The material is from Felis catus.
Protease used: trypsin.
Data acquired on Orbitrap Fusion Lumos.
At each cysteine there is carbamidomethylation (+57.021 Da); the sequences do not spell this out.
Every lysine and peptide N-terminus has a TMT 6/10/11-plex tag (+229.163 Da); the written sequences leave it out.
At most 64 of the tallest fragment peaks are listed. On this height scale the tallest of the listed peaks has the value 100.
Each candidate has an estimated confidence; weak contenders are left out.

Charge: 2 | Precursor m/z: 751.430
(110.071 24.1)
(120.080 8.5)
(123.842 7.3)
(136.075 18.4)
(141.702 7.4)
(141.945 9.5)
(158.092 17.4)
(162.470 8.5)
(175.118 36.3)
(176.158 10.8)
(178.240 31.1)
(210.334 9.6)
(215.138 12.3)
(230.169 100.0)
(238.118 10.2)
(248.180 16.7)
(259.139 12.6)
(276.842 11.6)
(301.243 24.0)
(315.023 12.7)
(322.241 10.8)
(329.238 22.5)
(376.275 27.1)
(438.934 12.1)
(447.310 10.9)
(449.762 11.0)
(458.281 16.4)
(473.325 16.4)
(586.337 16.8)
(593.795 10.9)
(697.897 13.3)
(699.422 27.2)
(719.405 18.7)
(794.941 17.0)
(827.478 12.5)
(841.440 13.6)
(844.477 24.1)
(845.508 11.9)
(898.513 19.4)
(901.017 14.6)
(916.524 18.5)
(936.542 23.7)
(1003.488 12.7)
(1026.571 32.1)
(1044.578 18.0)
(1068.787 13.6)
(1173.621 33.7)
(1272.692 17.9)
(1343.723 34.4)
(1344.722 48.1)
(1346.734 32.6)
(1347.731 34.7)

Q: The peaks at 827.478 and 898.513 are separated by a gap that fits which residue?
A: The observed gap, 71.035, agrees with the residue mass of alanine (A), 71.037.

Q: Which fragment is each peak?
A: 175.118 -> y1 +R | 916.524 -> y8 | 1044.578 -> y9 +Q | 1173.621 -> y10 +E | 329.238 -> b1 +V | 458.281 -> b2 +E | 586.337 -> b3 +Q | 699.422 -> b4 +L | 827.478 -> b5 +Q | 898.513 -> b6 +A | 1026.571 -> b7 +Q | 158.092 -> y1-NH3 | 259.139 -> y2-NH3 | 449.762 -> y8-H2O 2+ | 301.243 -> a1 | 230.169 -> intact tag

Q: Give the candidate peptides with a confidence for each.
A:
  VEQLQAQLSTR (0.99)